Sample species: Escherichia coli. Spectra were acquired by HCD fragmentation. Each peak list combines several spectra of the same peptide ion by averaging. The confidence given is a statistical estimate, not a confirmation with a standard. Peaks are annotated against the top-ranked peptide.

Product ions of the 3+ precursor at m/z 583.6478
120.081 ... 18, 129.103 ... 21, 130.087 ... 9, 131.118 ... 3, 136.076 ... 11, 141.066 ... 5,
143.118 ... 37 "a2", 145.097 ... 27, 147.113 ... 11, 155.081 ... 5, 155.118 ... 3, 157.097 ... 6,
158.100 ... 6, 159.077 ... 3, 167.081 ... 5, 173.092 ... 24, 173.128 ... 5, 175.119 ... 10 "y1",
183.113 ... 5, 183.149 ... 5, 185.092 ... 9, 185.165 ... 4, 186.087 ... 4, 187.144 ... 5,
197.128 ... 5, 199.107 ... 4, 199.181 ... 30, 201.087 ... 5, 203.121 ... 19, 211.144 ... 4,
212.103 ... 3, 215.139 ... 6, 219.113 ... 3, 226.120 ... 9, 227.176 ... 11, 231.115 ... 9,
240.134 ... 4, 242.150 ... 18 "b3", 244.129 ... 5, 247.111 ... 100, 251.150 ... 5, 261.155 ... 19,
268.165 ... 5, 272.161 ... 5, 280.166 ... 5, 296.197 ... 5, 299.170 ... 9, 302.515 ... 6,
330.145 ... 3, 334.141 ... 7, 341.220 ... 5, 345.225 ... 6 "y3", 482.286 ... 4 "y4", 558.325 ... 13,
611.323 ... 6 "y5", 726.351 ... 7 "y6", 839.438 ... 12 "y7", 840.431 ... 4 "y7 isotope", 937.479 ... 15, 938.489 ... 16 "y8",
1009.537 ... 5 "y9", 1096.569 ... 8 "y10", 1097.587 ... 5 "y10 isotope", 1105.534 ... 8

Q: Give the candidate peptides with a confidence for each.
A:
  AVANPSLSAVLDEHLGR [0.99]

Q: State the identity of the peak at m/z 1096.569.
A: The peak at m/z 1096.569 is y10: the last 10 residues (SAVLDEHLGR), charge 1+.

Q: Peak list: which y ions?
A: y1, y3, y4, y5, y6, y7, y8, y9 and y10.